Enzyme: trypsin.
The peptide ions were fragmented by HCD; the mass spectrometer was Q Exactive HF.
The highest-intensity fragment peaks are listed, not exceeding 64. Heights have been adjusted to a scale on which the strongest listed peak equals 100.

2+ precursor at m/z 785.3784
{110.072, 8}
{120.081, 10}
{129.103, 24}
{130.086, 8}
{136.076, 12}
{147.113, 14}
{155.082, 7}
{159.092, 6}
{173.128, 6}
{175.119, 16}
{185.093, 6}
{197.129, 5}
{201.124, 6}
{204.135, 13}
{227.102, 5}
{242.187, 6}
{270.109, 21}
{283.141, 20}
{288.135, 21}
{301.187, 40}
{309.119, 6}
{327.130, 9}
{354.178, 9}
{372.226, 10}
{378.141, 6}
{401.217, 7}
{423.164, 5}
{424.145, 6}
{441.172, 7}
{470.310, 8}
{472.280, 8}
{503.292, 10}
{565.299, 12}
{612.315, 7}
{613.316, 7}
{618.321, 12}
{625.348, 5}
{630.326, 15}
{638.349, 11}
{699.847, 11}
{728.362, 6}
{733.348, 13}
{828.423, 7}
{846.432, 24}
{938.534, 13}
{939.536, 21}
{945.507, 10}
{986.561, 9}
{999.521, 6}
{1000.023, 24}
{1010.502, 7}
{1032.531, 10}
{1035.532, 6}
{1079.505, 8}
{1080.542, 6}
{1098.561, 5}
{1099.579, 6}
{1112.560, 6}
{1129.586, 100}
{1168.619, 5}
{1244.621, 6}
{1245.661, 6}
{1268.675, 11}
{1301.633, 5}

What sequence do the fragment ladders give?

Given a precursor m/z of 785.3784 and a charge of 2+, the neutral mass equals 1568.742 Da.

In the y series, reading runs from the C-terminus and begins at water plus a proton (19.018):
y1 175.119: +156.101 = R
y(n) 503.292: +328.173 = an unresolved gap
y(n) 618.321: +115.029 = D
y(n) 733.348: +115.027 = D
y(n) 846.432: +113.084 = L/I
y(n) 945.507: +99.075 = V
y(n) 1032.531: +87.024 = S
y(n) 1129.586: +97.055 = P
y(n) 1244.621: +115.035 = D
y(n) 1301.633: +57.012 = G
What remains between the final y ion and the whole peptide (MH+)? 268.12 = a gap (could be H + M, in either order)

Partial sequence: (268.12 Da)GDPSVLDD(328.173 Da)R. Mass does not tell L from I, so L stands for either.

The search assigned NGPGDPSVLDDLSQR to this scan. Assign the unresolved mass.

268.12: NGP, 268.117 by calculation
328.173: LSQ, 328.175 by calculation
Calculated mass 1568.743 Da; observed 1568.742 Da.

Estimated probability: 0.99
Peak labels:
- 175.119: y1
- 270.109: internal PGD
- 309.119: b4-NH3
- 327.130: internal GPGD
- 423.164: b5-H2O
- 424.145: b5-NH3
- 441.172: b5
- 503.292: y4
- 565.299: y10^2
- 618.321: y5
- 699.847: y13^2
- 728.362: y14^2
- 733.348: y6
- 828.423: y7-H2O
- 846.432: y7
- 945.507: y8
- 1032.531: y9
- 1112.560: y10-NH3
- 1129.586: y10
- 1244.621: y11
- 1301.633: y12